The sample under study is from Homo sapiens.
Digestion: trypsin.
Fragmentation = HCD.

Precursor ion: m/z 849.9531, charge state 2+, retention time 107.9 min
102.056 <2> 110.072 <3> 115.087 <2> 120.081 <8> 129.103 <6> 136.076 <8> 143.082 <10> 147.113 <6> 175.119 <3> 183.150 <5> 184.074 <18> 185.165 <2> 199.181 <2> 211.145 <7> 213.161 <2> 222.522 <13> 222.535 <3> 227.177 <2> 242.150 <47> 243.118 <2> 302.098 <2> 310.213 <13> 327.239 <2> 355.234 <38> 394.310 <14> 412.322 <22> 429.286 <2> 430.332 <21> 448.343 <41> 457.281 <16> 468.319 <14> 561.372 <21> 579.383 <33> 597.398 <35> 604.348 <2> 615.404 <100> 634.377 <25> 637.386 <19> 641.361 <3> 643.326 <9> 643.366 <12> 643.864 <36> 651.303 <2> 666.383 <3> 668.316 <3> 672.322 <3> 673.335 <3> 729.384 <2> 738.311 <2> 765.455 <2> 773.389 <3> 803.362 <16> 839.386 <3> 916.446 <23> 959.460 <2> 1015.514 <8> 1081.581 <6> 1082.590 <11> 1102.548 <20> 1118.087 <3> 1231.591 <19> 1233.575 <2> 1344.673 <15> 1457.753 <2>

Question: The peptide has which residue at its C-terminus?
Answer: That is arginine (R).

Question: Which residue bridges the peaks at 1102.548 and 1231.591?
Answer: The spacing of 129.043 matches glutamate (E), whose residue mass is 129.043.

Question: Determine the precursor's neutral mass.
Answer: Result 1697.892 Da; calc: (m/z − 1.00728) × 2.

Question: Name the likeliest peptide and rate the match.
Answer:
1) (carb)-VVIIESVLC(cam)PSHFR, confident, 99%

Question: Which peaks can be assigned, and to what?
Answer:
m/z 242.150: b2
m/z 355.234: b3
m/z 916.446: y7
m/z 1102.548: y9
m/z 1231.591: y10
m/z 803.362: y6
m/z 1344.673: y11
m/z 468.319: b4
m/z 143.082: b1
m/z 643.326: y5
m/z 120.081: imm F
m/z 1015.514: y8
m/z 175.119: y1
m/z 110.072: imm H
m/z 666.383: b6-H2O
m/z 765.455: b7-H2O
m/z 1457.753: y12
m/z 327.239: a3
m/z 729.384: y12²⁺
m/z 102.056: imm E
m/z 115.087: a1